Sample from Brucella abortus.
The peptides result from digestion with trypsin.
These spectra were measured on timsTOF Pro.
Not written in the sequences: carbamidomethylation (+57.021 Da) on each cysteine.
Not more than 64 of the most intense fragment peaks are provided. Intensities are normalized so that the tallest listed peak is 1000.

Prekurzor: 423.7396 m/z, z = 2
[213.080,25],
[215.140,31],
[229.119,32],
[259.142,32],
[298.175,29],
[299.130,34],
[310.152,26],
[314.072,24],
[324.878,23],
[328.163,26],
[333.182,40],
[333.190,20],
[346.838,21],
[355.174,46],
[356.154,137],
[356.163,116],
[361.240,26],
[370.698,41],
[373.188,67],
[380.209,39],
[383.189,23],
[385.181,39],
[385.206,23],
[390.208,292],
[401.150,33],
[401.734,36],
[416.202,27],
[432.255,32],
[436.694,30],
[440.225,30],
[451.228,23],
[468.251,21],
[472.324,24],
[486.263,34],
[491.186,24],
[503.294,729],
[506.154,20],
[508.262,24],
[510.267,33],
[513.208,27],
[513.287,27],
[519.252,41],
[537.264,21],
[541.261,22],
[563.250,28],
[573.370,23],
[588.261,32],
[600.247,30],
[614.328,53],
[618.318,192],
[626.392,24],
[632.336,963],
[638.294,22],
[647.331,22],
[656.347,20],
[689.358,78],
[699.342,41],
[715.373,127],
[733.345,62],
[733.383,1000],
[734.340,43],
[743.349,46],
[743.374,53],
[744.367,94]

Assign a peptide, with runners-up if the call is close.
LTEINTR
How sure: very strong, 99%

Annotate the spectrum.
215.140 is b2+, 259.142 is y2-NH3+, 373.188 is y3-NH3+, 390.208 is y3+, 486.263 is y4-NH3+, 503.294 is y4+, 614.328 is y5-H2O+, 632.336 is y5+, 715.373 is y6-H2O+, 733.383 is y6+

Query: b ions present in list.
b2.

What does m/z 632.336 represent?
m/z 632.336 = y5+; the last 5 residues (EINTR), charge 1+.

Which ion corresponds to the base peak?
The identity of the m/z 733.383 peak is y6+: the last 6 residues (TEINTR), charge 1+.